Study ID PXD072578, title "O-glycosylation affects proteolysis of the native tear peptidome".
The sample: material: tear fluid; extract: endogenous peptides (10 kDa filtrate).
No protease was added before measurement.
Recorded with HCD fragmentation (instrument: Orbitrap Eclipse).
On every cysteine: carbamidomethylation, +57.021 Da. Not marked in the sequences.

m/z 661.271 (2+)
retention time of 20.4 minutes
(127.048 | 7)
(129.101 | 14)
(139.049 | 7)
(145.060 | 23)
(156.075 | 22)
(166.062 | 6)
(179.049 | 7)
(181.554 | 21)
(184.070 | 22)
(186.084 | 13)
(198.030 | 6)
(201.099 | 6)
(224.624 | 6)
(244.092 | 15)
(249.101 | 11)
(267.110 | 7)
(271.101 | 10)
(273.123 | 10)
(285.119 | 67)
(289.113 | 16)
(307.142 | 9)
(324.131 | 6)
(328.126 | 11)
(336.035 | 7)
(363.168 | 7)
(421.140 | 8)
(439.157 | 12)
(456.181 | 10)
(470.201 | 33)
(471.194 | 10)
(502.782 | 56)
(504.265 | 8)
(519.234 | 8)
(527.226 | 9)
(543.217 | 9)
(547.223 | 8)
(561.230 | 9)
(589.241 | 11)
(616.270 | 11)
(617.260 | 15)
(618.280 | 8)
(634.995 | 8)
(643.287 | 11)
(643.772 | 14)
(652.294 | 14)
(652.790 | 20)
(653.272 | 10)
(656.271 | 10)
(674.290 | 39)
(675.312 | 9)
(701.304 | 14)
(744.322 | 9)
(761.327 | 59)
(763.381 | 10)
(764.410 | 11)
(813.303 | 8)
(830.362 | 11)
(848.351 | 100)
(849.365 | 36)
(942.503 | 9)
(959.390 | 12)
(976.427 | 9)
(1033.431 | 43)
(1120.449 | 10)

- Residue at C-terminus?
  E (glutamate).

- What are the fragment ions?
  y2 +HE 285.119; y4 +GQ 470.201; y5 +F 617.260; y6 +G 674.290; y7 +S 761.327; y8 +S 848.351; y9 +Q 976.427; y10 +G 1033.431; y11 +S 1120.449; y12 2+ +G 589.241; b2 +GS 145.060; b4 +GS 289.113; b7 +GQS 561.230; y2-H2O 267.110; y6-H2O 656.271; y9-NH3 959.390; b2-H2O 127.048; b3-H2O 184.070; b4-H2O 271.101; b5-H2O 328.126; b6-H2O 456.181; b7-H2O 543.217

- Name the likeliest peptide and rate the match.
  #1 GSGSGQSSGFGQHE (firm)

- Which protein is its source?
  Filaggrin-2 (FLG2, Q5D862), residues 597 to 610.

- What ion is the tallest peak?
  mz=848.351; ion=y8; description=the last 8 residues (SSGFGQHE), charge 1+

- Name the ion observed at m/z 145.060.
  The peak at m/z 145.060 is b2: the first 2 residues (GS), charge 1+.